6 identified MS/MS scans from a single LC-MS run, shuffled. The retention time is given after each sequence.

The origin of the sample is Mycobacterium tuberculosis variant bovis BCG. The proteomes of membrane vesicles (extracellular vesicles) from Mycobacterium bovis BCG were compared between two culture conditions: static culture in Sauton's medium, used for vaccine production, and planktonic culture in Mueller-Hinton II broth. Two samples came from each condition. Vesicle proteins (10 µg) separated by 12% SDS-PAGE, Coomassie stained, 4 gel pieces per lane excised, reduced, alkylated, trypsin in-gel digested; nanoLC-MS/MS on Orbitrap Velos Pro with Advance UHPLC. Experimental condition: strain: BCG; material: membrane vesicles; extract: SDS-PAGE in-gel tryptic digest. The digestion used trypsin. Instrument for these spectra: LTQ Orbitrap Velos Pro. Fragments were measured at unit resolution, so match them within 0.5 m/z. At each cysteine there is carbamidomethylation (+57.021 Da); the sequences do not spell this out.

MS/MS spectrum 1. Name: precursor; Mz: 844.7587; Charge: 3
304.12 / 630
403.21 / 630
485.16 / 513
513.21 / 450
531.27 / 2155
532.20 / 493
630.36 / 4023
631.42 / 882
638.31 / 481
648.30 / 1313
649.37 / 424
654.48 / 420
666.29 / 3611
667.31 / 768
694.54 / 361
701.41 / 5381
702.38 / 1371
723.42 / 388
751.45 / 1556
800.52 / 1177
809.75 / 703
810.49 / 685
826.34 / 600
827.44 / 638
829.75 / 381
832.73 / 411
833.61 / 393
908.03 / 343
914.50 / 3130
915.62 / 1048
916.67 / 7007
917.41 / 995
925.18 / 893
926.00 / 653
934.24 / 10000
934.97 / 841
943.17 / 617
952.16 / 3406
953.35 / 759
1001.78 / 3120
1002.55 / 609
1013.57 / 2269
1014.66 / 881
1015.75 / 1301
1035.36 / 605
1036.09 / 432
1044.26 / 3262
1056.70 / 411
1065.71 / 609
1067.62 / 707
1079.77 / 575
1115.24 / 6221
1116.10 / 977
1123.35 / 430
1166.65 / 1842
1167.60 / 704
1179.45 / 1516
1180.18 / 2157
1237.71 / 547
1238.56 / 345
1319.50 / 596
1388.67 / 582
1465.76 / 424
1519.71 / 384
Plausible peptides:
1. SAESAGYPEADQLSIVNVAVQVER (0.99)
Marked peaks: 304.12 (y2), 403.21 (y3), 485.16 (b6-H2O), 513.21 (y4-H2O), 531.27 (y4), 532.20 (y4 13C), 630.36 (y5), 631.42 (y5 13C), 638.31 (a7), 648.30 (b7-H2O), 649.37 (b7-H2O 13C), 666.29 (b7), 667.31 (b7 13C), 701.41 (y6), 702.38 (y6 13C), 751.45 (b15-H2O^2), 800.52 (y7), 914.50 (y8), 915.62 (y8 13C), 916.67 (b18^2), 925.18 (y17-H2O^2), 934.24 (y17^2), 952.16 (b19^2), 1001.78 (b20^2), 1013.57 (y9), 1014.66 (y9 13C), 1015.75 (y18^2), 1044.26 (y19^2), 1056.70 (b21-H2O^2), 1065.71 (b21^2), 1079.77 (y20^2), 1115.24 (b22^2), 1123.35 (y21^2), 1179.45 (b23^2), 1319.50 (b13), 1388.67 (b14-H2O), 1519.71 (b15)
Elution time: 36.6 minutes

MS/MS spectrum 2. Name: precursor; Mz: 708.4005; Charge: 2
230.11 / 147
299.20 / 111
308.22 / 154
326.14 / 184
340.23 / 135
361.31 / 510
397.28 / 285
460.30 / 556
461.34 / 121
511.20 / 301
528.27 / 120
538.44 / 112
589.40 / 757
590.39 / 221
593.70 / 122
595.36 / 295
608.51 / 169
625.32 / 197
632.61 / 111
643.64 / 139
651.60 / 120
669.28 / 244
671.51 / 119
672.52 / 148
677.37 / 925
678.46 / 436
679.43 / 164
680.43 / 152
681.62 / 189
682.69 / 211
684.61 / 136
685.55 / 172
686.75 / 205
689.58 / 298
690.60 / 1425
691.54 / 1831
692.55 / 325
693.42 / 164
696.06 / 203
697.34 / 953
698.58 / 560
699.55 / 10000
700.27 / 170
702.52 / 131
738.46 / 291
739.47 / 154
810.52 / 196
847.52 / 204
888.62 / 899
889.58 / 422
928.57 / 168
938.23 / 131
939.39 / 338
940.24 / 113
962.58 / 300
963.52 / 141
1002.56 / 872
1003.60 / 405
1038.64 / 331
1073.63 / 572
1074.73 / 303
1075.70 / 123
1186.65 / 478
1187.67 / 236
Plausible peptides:
1. QTLANWLEVTLK (0.99)
Marked peaks: 361.31 (y3), 397.28 (b4-NH3), 460.30 (y4), 461.34 (y4 13C), 511.20 (b5-NH3), 589.40 (y5), 590.39 (y5 13C), 697.34 (b6-NH3), 699.55 (parent-H2O^2), 888.62 (y7), 889.58 (y7 13C), 939.39 (b8-NH3), 940.24 (b8-NH3 13C), 1002.56 (y8), 1003.60 (y8 13C), 1038.64 (b9-NH3), 1073.63 (y9), 1074.73 (y9 13C), 1186.65 (y10), 1187.67 (y10 13C)
Elution time: 41.0 minutes

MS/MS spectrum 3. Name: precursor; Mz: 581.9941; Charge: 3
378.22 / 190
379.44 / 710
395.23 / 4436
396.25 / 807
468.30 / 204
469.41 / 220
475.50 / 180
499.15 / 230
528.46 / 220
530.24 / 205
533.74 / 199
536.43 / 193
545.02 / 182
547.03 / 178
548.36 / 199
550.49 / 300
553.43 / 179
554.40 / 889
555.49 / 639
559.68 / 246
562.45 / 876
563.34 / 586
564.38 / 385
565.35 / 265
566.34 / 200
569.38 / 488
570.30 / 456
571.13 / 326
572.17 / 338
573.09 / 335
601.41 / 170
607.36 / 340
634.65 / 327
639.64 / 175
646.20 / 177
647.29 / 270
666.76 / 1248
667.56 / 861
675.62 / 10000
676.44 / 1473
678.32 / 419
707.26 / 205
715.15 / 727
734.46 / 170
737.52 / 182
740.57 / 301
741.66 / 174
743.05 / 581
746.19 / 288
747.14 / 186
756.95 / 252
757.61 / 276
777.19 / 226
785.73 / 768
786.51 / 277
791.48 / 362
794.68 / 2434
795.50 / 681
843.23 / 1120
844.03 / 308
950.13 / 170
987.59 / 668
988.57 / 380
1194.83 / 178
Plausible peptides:
1. RPSFLRPVLAPDYGR (0.99)
Marked peaks: 395.23 (y3), 569.38 (b10^2), 601.41 (b5), 607.36 (y5), 666.76 (b12-H2O^2 or b12-NH3^2), 675.62 (b12^2), 678.32 (y6), 740.57 (b6-NH3), 741.66 (b6-NH3 13C), 746.19 (y13^2), 756.95 (b13^2), 791.48 (y7), 794.68 (y14^2), 987.59 (y9), 988.57 (y9 13C)
Elution time: 29.5 minutes

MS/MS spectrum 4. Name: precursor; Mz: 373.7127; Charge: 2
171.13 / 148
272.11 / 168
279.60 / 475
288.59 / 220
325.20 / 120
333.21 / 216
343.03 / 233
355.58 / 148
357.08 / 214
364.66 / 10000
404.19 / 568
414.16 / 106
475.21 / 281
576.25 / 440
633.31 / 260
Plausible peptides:
1. IGTAATGR (0.99)
Marked peaks: 171.13 (b2), 272.11 (b3), 279.60 (y6-H2O^2), 288.59 (y6^2), 325.20 (b4-H2O), 333.21 (y3), 343.03 (b4), 364.66 (parent-H2O^2), 404.19 (y4), 414.16 (b5), 475.21 (y5), 576.25 (y6), 633.31 (y7)
Elution time: 16.6 minutes

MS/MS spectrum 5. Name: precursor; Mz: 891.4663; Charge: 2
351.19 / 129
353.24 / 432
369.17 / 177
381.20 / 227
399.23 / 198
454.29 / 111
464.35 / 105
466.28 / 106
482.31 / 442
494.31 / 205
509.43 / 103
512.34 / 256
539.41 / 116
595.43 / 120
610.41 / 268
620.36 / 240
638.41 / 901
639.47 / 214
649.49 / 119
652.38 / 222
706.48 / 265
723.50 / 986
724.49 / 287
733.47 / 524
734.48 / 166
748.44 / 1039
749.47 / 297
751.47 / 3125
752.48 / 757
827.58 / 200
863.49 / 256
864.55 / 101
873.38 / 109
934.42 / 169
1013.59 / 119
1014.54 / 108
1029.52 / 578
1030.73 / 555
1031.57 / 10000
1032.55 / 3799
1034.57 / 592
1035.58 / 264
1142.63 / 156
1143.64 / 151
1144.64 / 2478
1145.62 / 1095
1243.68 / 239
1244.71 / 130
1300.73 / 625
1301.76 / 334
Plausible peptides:
1. [Gln->pyro-Glu]-QKELGVIPADCQLTAR (0.99)
Marked peaks: 464.35 (b4-H2O), 482.31 (b4), 610.41 (a6), 620.36 (b6-H2O), 638.41 (b6), 639.47 (b6 13C), 723.50 (a7), 733.47 (b7-H2O), 748.44 (y6), 749.47 (y6 13C), 751.47 (b7), 752.48 (b7 13C), 863.49 (y7), 864.55 (y7 13C), 1031.57 (y9), 1032.55 (y9 13C), 1034.57 (b10), 1035.58 (b10 13C), 1144.64 (y10), 1145.62 (y10 13C), 1243.68 (y11), 1244.71 (y11 13C), 1300.73 (y12), 1301.76 (y12 13C)
Elution time: 30.7 minutes

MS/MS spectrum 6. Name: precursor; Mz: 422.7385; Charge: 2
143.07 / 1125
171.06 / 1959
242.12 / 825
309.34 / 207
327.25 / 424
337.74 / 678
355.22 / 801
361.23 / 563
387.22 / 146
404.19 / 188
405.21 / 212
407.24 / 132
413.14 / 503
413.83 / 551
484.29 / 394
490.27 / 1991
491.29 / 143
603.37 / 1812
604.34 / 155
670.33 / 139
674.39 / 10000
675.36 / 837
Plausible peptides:
1. AVAIEWR (0.99)
Marked peaks: 143.07 (a2), 171.06 (b2), 242.12 (b3), 327.25 (a4), 337.74 (y5^2), 355.22 (b4), 361.23 (y2), 413.83 (parent-H2O^2), 484.29 (b5), 490.27 (y3), 491.29 (y3 13C), 603.37 (y4), 604.34 (y4 13C), 670.33 (b6), 674.39 (y5), 675.36 (y5 13C)
Elution time: 29.6 minutes